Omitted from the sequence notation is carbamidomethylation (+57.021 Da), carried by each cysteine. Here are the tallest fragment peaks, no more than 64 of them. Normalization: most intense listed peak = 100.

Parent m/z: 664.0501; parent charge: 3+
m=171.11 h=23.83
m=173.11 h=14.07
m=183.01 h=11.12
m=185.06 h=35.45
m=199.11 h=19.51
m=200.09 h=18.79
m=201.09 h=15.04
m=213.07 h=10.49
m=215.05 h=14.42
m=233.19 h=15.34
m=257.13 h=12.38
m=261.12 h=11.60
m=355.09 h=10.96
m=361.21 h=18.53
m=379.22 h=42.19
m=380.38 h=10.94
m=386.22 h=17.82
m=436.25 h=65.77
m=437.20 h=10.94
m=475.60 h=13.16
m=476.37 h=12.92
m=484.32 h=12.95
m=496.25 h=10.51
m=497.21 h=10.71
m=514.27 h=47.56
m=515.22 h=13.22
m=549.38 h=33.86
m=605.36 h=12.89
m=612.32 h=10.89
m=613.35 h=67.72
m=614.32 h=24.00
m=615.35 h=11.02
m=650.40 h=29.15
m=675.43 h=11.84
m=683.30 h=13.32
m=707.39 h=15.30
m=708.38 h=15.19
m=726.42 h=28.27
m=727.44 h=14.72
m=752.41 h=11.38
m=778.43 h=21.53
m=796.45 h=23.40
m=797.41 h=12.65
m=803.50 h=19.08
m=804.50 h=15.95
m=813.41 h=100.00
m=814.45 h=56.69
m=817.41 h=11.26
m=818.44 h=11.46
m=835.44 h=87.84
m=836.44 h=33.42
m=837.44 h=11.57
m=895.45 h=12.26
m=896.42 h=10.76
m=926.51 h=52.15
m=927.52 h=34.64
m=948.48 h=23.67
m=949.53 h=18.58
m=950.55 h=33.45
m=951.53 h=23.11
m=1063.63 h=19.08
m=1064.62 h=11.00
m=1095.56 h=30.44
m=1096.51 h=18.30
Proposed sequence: AQGLELALVFLGQTLGPPR(+10)
Conf.: high
Competing matches: none in contention
Theoretical neutral mass: 1989.1287 Da
Precursor mass error: -0.1 ppm
Backbone bonds with an ion: 13 of 18
Organism: Homo sapiens
Neutral mass: 1989.128 Da
Peak labels:
835.44: y8
436.25: y4
379.22: y3
185.06: y1
549.38: y5
836.44: y8 M+1
1095.56: y10
650.40: y6
948.48: y9
796.45: b8
778.43: y7
361.21: y3-H2O
1096.51: y10 M+1
683.30: b7
797.41: b8 M+1
257.13: b3
895.45: b9
818.44: y8-NH3
817.41: y8-H2O
380.38: y3 M+1
437.20: y4 M+1
612.32: b6

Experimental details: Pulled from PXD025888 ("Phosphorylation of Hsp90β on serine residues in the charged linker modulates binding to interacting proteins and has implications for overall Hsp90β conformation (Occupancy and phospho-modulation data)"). Material from Homo sapiens was analysed. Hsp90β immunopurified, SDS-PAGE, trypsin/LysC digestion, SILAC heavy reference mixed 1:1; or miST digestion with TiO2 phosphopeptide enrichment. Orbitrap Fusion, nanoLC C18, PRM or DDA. The mass spectrometer used for acquisition was Orbitrap Fusion. Fragment masses are of low resolution, good to about 0.5 m/z.